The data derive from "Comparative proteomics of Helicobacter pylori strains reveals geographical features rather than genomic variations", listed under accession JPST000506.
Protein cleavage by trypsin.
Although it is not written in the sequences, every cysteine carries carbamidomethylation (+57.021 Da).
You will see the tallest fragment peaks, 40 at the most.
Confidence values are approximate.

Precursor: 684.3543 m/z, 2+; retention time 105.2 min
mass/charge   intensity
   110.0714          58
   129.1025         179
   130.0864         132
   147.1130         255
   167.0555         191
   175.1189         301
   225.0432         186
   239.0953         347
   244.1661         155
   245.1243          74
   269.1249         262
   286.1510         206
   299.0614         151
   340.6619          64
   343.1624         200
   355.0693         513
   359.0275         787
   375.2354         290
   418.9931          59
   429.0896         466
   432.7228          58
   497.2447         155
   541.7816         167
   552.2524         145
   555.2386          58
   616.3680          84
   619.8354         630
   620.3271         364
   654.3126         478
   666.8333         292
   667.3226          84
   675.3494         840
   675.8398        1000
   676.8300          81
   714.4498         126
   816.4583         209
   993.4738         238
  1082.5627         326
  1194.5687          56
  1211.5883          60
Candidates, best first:
- ERHEQIAEISR [0.99]
PTMs: none
Theoretical neutral mass: 1366.6953 Da
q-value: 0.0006
Protein match: Replicative DNA helicase DnaB (dnaB, O25916)
Location: 326-336
Precursor neutral mass: 1366.694 Da
Residues the ladder does not order: H3-E4, I6-A7, I9-S10
Peak labels: 110.07 H immonium, 175.12 y1+, 245.12 y2-NH3+, 269.12 b2-NH3+, 286.15 b2+, 340.66 b5++, 375.24 y3+, 432.72 b7++, 497.24 b8++, 541.78 y9++, 552.25 b4+, 619.84 y10++, 675.35 prec-H2O++, 675.84 prec-NH3++, 816.46 y7+, 993.47 b8+, 1082.56 y9+